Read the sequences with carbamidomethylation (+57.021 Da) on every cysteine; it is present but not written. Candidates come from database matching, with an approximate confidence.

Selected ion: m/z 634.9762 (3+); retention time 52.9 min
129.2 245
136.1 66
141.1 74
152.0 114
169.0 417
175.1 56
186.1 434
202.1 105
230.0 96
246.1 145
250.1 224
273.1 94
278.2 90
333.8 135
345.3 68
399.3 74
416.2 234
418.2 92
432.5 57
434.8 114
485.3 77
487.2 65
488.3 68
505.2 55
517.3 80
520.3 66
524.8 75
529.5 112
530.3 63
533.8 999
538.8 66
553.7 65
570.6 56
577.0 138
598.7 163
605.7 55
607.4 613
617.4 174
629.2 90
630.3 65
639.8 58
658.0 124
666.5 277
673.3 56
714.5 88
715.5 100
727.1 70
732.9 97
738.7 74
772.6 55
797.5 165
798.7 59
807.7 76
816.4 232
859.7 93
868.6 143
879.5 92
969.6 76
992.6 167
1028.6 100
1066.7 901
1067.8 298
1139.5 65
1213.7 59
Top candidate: GQSSNDTFPTAMHIAVAR - 99%
Modifications: none
Theoretical neutral mass: 1901.9054 Da
Precursor error: +0.7 ppm
Intensity explained: 64%
Cleavages seen: 16 of 17
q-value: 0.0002
Residues whose order the peaks leave open: G1-Q2
Marked peaks: y1 (175.1), y2 (246.1), y3 (345.3), y4 (416.2), y5 (529.5), y6 (666.5), y6^2 (333.8), y7 (797.5), y8 (868.6), y8^2 (434.8), y9 (969.6), y9^2 (485.3), y10 (1066.7), y10^2 (533.8), y11 (1213.7), y11^2 (607.4), y12^2 (658.0), y13^2 (715.5), y14^2 (772.6), y16^2 (859.7), b2 (186.1), b3 (273.1), b11^2 (553.7), y10-18^2 (524.8), b2-17 (169.0), b7-17 (673.3), parent-18^3 (629.2), y7 isotope (798.7), y10 isotope (1067.8)

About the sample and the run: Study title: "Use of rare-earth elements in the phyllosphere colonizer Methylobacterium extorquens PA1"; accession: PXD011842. Sample source (organism): Methylorubrum extorquens PA1. Experimental condition: strain: PA1; material: bacterial cells. Protease for the digest: trypsin. These are HCD spectra acquired on Orbitrap Fusion. Fragment m/z values are accurate only to about 0.5.